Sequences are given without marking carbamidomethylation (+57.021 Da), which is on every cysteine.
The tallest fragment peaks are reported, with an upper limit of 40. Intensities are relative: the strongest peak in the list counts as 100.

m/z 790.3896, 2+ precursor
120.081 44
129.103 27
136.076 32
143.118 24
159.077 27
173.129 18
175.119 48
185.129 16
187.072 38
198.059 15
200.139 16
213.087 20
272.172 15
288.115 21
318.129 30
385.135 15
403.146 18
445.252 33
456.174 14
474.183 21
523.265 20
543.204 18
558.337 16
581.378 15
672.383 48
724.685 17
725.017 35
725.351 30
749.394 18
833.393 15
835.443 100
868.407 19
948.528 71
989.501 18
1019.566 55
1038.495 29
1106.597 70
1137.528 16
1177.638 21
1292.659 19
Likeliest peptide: DATDASALYNLGNVR
Assignment confidence: 0.99
Modified residues: none
Share of listed intensity explained: 60%
Backbone bonds with an ion: 11 of 14
Peak annotations:
120.081 44 none
129.103 27 none
136.076 32 imm Y
143.118 24 none
159.077 27 a2
173.129 18 none
175.119 48 y1
185.129 16 internal AL
187.072 38 b2
198.059 15 none
200.139 16 none
213.087 20 none
272.172 15 none
288.115 21 none
318.129 30 none
385.135 15 b4-H2O
403.146 18 b4
445.252 33 y4
456.174 14 b5-H2O
474.183 21 b5
523.265 20 none
543.204 18 b6-H2O
558.337 16 y5
581.378 15 none
672.383 48 y6
724.685 17 none
725.017 35 none
725.351 30 none
749.394 18 none
833.393 15 none
835.443 100 y7
868.407 19 none
948.528 71 y8
989.501 18 none
1019.566 55 y9
1038.495 29 none
1106.597 70 y10
1137.528 16 none
1177.638 21 y11
1292.659 19 y12

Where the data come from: The sample: organism: Synechococcus; treatment: cyanophage infection. The digesting enzyme was trypsin. Acquisition: HCD on Q Exactive.